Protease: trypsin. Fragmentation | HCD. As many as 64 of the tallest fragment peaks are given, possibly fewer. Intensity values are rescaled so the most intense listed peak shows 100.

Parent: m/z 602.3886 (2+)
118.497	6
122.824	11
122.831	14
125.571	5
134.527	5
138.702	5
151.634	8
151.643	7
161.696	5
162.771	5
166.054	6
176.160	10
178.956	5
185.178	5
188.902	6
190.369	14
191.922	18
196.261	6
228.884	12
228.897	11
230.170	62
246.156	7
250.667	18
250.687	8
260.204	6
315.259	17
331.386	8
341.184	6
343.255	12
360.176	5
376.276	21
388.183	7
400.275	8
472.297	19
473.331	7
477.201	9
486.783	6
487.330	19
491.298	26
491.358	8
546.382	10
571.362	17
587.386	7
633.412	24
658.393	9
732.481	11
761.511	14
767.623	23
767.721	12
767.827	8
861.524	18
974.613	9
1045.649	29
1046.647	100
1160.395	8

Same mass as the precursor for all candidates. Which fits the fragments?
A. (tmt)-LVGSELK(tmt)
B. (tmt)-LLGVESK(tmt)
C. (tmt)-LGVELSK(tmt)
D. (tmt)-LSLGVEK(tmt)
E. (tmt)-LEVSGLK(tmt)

E fits best. b and y ions matched to peaks: 3 for A, 3 for B, 4 for C, 3 for D and 9 for E.

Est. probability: 0.98
Peak identities: y1 at 376.276, y3 at 546.382, y4 at 633.412, y5 at 732.481, y6 at 861.524, b1 at 343.255, b2 at 472.297, b3 at 571.362, b4 at 658.393, a1 at 315.259, whole tag at 230.170